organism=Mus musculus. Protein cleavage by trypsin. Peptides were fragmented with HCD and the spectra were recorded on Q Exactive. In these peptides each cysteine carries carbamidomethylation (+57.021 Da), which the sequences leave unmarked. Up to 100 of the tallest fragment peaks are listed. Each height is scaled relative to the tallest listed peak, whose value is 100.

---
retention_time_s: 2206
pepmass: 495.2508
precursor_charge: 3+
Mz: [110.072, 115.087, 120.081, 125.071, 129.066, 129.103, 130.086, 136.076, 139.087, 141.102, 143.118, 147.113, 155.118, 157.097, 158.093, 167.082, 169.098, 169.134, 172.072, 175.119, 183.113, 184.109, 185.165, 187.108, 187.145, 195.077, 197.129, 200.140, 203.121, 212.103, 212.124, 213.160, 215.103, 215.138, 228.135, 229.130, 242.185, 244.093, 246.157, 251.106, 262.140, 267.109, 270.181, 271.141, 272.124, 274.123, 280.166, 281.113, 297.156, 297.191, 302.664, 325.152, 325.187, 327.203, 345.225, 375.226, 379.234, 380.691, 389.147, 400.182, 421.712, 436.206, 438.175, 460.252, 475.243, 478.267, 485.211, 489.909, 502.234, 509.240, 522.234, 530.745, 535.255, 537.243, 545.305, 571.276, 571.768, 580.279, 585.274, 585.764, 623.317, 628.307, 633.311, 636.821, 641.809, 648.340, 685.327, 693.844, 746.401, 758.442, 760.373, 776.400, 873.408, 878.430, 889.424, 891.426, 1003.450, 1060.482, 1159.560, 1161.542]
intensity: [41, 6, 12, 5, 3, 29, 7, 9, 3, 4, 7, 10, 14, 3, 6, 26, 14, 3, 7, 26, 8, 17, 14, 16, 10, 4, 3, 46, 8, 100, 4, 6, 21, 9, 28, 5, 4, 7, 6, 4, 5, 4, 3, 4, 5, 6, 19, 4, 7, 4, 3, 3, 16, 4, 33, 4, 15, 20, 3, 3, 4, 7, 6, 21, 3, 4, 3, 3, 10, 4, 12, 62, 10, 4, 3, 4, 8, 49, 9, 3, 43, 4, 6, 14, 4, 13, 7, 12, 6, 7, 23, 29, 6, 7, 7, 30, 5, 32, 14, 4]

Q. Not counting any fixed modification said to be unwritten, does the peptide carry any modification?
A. No, nothing to report.

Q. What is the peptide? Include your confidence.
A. PNIVGNEHYDVAR [99%]

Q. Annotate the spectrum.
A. [(212.103, "b2"), (530.745, "y9^2"), (580.279, "y10^2"), (200.140, "int(NI-CO)"), (623.317, "y5"), (110.072, "immonium H"), (345.225, "y3"), (1060.482, "y9"), (129.103, "int(VG-CO)"), (228.135, "int(NI)"), (175.119, "y1"), (760.373, "y6"), (460.252, "y4"), (215.103, "int(DV)"), (380.691, "y6^2"), (184.109, "a2"), (187.108, "int(DV-CO)"), (325.187, "b3"), (185.165, "int(IV-CO)"), (1159.560, "y10"), (636.821, "y11^2"), (693.844, "y12^2"), (522.234, "y9-NH3^2"), (502.234, "y8^2"), (136.076, "immonium Y"), (571.768, "y10-NH3^2"), (436.206, "y7-H2O^2"), (889.424, "y7"), (244.093, "int(NE)"), (685.327, "y12-NH3^2"), (172.072, "int(GN)"), (246.157, "y2"), (158.093, "y1-NH3"), (213.160, "int(IV)"), (438.175, "int(GNEH)"), (229.130, "y2-NH3"), (195.077, "b2-NH3"), (327.203, "int(NIV)"), (271.141, "int(VGN)"), (571.276, "y10-H2O^2"), (297.191, "a3"), (628.307, "y11-NH3^2"), (267.109, "int(EH)"), (270.181, "int(IVG)"), (157.097, "int(VG)"), (400.182, "int(VGNE)")]

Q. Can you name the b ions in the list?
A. b2 and b3.

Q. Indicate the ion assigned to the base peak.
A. m/z 212.103, ion b2, the first 2 residues (PN), charge 1+.

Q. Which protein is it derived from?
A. ATP synthase F(1) complex catalytic subunit beta, mitochondrial (Atp5f1b, P56480), residues 410 to 422.